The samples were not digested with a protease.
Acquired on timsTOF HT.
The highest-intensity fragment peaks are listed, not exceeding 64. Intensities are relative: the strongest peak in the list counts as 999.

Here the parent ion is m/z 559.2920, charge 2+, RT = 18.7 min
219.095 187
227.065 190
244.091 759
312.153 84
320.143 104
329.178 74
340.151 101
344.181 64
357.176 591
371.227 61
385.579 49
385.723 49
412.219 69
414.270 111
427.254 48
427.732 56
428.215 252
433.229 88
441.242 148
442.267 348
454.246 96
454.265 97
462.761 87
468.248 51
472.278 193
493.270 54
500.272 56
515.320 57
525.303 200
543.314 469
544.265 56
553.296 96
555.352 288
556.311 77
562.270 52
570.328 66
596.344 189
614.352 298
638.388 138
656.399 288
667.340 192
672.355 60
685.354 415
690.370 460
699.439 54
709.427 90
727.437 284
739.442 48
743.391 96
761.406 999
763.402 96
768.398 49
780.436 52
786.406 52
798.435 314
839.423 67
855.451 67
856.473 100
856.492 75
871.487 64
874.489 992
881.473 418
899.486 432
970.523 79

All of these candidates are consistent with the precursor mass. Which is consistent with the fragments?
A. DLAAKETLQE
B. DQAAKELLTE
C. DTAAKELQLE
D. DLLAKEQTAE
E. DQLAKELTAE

DQLAKELTAE (E). Matched fragment ions of the b and y series: 1 for A, 3 for B, 1 for C, 5 for D and 15 for E.

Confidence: 0.99
Fragment matches:
761.41,y7
874.49,y8
244.09,b2
357.18,b3
690.37,y6
899.49,b8
881.47,b8-H2O
685.35,b6
442.27,int LAKE
798.44,b7
428.22,b4
472.28,int KELT
667.34,b6-H2O
227.07,b2-NH3
219.10,y2
441.24,b8-H2O 2+
320.14,y3
340.15,b3-NH3
856.47,y8-H2O
743.39,y7-H2O
433.23,y4
970.52,b9
556.31,b5
329.18,a3
344.18,int ELT
871.49,a8
371.23,int KEL
672.36,y6-H2O
544.27,y5-H2O
493.27,y9-NH3 2+
562.27,y5
780.44,b7-H2O